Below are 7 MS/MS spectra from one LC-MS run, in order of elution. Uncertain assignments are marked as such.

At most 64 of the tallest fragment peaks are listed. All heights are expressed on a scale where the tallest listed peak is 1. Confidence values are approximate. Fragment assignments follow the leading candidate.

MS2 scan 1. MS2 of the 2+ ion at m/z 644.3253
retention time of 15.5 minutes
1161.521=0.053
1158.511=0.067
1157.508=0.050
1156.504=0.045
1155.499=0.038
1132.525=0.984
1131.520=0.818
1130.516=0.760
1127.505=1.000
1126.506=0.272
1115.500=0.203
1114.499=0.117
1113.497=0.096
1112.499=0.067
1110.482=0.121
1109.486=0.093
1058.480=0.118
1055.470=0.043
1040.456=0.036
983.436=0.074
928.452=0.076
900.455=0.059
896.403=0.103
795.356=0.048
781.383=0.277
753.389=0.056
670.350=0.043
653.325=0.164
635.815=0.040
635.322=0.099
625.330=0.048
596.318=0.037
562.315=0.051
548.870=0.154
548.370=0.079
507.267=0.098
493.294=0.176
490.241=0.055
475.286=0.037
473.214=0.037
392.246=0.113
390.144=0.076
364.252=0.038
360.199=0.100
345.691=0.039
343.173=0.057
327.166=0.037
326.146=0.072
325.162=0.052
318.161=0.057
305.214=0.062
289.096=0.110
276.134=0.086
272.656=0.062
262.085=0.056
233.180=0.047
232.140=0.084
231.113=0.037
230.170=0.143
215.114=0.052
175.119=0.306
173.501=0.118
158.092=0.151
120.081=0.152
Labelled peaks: 175.119 y1 +R, 232.140 y2 +G, 360.199 y3 +Q, 507.267 y4 +F, 635.322 y5 +Q, 795.356 y6 +C(+57.02), 896.403 y7 +T, 392.246 b1 +(+304.21)-S, 493.294 b2 +T, 653.325 b3 +C(+57.02), 781.383 b4 +Q, 928.452 b5 +F, 158.092 y1-NH3, 215.114 y2-NH3, 343.173 y3-NH3, 490.241 y4-NH3, 475.286 b2-H2O, 364.252 a1, 625.330 a3, 753.389 a4, 900.455 a5, 635.815 prec-NH3++, 390.144 int. TC(+57.02)Q, 120.081 immonium F, 305.214 intact tag
Plausible peptides: {"(+304.21)-STC(+57.02)QFQGR": 0.99}
Calculated mass: 1286.6362 Da

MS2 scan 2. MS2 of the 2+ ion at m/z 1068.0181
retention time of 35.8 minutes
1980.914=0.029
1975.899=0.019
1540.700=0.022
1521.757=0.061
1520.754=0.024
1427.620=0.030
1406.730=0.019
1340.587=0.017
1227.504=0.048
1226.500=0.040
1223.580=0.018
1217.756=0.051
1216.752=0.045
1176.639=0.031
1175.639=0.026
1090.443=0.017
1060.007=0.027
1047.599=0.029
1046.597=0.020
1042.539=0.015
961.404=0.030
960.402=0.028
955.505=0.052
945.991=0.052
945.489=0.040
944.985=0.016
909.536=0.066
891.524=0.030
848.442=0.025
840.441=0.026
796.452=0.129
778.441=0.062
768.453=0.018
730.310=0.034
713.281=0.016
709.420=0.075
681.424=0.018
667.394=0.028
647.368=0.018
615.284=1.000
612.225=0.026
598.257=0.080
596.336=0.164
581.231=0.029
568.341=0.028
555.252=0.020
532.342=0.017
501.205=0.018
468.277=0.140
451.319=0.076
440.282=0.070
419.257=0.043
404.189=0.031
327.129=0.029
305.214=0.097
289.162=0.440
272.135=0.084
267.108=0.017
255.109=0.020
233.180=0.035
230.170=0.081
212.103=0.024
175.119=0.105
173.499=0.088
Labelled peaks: 175.119 y1 +R, 289.162 y2 +N, 404.189 y3 +D, 615.284 y5 +PN, 730.310 y6 +D, 960.402 y8 +TE, 1226.500 y10 +HE, 468.277 b1 +(+304.21)-Y, 596.336 b2 +Q, 709.420 b3 +L, 796.452 b4 +S, 909.536 b5 +I, 1046.597 b6 +H, 1175.639 b7 +E, 1520.754 b10 +TED, 272.135 y2-NH3, 501.205 y4-NH3, 598.257 y5-NH3, 713.281 y6-NH3, 778.441 b4-H2O, 891.524 b5-H2O, 440.282 a1, 568.341 a2, 681.424 a3, 768.453 a4, 212.103 int. PN, 267.108 int. HE, 327.129 int. DPN, 305.214 intact tag, 961.404 y8 M+1, 1176.639 b7 M+1, 1227.504 y10 M+1
Plausible peptides: {"(+304.21)-YQLSIHETEDPNDNR": 0.99}
Calculated mass: 2134.0252 Da

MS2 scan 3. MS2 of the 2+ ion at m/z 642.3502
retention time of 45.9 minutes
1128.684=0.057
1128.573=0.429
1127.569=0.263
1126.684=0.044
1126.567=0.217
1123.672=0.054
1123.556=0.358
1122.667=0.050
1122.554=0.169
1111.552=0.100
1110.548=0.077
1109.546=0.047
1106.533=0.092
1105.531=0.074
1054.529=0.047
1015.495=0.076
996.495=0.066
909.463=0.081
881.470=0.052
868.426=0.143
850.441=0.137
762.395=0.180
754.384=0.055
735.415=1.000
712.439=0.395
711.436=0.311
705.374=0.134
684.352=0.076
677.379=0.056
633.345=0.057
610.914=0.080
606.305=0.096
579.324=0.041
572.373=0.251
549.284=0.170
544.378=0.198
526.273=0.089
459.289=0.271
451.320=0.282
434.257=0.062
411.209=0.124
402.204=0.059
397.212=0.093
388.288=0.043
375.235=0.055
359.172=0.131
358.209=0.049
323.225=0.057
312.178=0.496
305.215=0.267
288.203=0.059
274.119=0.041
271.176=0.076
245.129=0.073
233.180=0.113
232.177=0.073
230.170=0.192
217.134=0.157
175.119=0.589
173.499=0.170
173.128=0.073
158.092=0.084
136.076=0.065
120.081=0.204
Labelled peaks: 175.119 y1 +R, 288.203 y2 +I, 375.235 y3 +S, 579.324 y5 +GF, 735.415 y7 +GV, 850.441 y8 +D, 434.257 b1 +(+304.21)-E, 549.284 b2 +D, 606.305 b3 +G, 705.374 b4 +V, 762.395 b5 +G, 909.463 b6 +F, 996.495 b7 +S, 158.092 y1-NH3, 271.176 y2-NH3, 358.209 y3-NH3, 677.379 a4, 881.470 a6, 633.345 prec-H2O++, 120.081 immonium F, 305.215 intact tag
Plausible peptides: {"(+304.21)-EDGVGFSIR": 0.99}
Calculated mass: 1282.6842 Da

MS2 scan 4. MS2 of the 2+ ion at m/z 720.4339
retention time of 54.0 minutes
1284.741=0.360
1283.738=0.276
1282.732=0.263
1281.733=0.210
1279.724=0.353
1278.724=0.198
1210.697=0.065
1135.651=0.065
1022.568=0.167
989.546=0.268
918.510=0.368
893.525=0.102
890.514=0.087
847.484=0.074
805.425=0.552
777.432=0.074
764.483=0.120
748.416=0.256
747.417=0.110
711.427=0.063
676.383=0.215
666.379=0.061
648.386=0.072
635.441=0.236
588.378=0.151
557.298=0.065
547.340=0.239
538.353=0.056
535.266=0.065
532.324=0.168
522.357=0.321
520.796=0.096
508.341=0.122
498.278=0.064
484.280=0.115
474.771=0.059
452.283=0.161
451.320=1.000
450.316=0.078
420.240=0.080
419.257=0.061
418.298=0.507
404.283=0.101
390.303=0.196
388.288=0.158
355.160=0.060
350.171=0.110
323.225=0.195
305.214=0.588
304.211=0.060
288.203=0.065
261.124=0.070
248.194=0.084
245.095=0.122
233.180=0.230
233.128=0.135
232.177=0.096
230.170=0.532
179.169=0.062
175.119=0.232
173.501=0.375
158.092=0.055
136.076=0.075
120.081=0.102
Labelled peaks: 451.320 y1 +K(+304.21), 522.357 y2 +A, 635.441 y3 +I, 764.483 y4 +E, 893.525 y5 +E, 1022.568 y6 +E, 418.298 b1 +(+304.21)-L, 547.340 b2 +E, 676.383 b3 +E, 805.425 b4 +E, 918.510 b5 +I, 989.546 b6 +A, 390.303 a1, 648.386 a3, 777.432 a4, 890.514 a5, 711.427 prec-H2O++, 305.214 intact tag
Plausible peptides: {"(+304.21)-LEEEIAK(+304.21)": 0.50, "(+304.21)-LEEELAK(+304.21)": 0.50}

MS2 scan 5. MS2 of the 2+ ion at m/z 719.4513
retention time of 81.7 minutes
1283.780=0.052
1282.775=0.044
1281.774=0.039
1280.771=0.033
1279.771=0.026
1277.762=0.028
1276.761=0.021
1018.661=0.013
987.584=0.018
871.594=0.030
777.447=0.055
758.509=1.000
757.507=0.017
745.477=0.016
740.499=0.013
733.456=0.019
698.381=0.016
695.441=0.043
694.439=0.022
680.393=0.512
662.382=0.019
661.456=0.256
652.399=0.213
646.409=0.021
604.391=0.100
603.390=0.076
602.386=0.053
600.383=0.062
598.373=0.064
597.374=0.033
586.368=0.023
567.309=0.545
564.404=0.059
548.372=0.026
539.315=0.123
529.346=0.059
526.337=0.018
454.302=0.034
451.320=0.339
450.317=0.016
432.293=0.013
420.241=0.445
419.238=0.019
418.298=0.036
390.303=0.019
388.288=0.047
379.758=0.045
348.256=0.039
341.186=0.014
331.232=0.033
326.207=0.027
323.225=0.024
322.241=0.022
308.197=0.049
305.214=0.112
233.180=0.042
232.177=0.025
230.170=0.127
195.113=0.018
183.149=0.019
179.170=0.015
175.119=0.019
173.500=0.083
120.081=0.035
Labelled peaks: 451.320 y1 +K(+304.21), 564.404 y2 +L, 661.456 y3 +P, 758.509 y4 +P, 379.758 y4++, 871.594 y5 +L, 1018.661 y6 +F, 420.241 b1 +(+304.21)-D, 567.309 b2 +F, 680.393 b3 +L, 777.447 b4 +P, 987.584 b6 +PL, 740.499 y4-H2O, 662.382 b3-H2O, 539.315 a2, 652.399 a3, 195.113 int. PP, 308.197 int. LPP, 120.081 immonium F, 305.214 intact tag
Plausible peptides: {"(+304.21)-DFLPPLK(+304.21)": 0.99}
Calculated mass: 1436.8888 Da

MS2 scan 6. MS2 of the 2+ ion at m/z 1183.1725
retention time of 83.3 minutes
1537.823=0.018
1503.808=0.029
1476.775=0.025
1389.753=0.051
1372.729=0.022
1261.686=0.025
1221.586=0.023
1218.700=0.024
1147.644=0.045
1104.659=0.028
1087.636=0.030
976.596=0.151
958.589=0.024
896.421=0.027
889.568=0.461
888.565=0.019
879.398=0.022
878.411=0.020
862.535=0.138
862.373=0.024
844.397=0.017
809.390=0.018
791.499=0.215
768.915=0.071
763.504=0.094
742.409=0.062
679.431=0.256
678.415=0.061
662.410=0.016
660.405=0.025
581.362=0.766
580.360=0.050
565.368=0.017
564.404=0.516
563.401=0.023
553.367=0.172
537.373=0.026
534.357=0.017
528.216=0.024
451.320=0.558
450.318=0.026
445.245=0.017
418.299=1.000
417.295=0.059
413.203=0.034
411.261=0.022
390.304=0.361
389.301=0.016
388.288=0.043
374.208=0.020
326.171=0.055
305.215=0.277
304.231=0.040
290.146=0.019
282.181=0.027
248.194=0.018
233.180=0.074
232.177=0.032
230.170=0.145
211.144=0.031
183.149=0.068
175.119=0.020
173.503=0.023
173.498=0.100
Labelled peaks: 451.320 y1 +K(+304.21), 564.404 y2 +I, 679.431 y3 +D, 889.568 y5 +PI, 1104.659 y7 +QS, 1218.700 y8 +N, 1503.808 y11 +NGN, 418.299 b1 +(+304.21)-L, 581.362 b2 +Y, 678.415 b3 +P, 791.499 b4 +I, 862.535 b5 +A, 1147.644 b8 +NGN, 1261.686 b9 +N, 1389.753 b10 +Q, 1476.775 b11 +S, 662.410 y3-NH3, 958.589 y6-H2O, 1087.636 y7-NH3, 660.405 b3-H2O, 1372.729 b10-NH3, 390.304 a1, 553.367 a2, 763.504 a4, 183.149 int. PI-CO, 211.144 int. PI, 282.181 int. PIA, 326.171 int. PID, 374.208 int. YPI, 413.203 int. SPID, 445.245 int. YPIA, 305.215 intact tag
Plausible peptides: {"(+304.21)-LYPIANGNNQSPIDIK(+304.21)": 0.99}
Calculated mass: 2364.3298 Da

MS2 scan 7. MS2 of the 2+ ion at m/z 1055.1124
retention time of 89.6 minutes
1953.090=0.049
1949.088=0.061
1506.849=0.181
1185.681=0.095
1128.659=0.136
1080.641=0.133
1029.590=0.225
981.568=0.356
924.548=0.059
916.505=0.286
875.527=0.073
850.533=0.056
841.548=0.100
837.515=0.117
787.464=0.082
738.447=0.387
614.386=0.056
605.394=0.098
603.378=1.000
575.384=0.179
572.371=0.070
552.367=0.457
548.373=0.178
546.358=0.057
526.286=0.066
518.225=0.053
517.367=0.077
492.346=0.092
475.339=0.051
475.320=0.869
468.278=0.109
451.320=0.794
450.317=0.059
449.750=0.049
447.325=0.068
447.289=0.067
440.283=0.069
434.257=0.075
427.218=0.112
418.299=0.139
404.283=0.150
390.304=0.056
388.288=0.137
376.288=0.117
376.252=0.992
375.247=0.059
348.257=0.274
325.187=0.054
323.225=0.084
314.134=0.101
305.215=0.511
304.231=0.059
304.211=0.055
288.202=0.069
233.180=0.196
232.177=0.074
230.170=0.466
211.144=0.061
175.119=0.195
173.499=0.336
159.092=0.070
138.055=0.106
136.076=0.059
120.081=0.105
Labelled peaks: 451.320 y1 +K(+304.21), 552.367 y2 +T, 738.447 y3 +W, 837.515 y4 +V, 924.548 y5 +S, 981.568 y6 +G, 1080.641 y7 +V, 1506.849 y11, 376.252 b1 +(+304.21)-A, 475.320 b2 +V, 603.378 b3 +Q, 787.464 b5 +PS, 916.505 b6 +E, 1029.590 b7 +L, 1128.659 b8 +V, 1185.681 b9 +G, 348.257 a1, 447.325 a2, 575.384 a3, 314.134 int. PSE, 325.187 int. VQP, 427.218 int. PSEL, 526.286 int. PSELV, 159.092 immonium W, 305.215 intact tag
Plausible peptides: {"(+304.21)-AVQPSELVGSVWTK(+304.21)": 0.99}
Calculated mass: 2108.2127 Da

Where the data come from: Organism(s): Rattus norvegicus. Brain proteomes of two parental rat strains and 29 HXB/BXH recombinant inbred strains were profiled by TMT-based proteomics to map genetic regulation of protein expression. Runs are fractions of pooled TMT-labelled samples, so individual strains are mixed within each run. Experimental condition: material: whole brain. The peptides come from proteins digested with trypsin. MS2 spectra: HCD, acquired on Orbitrap Fusion.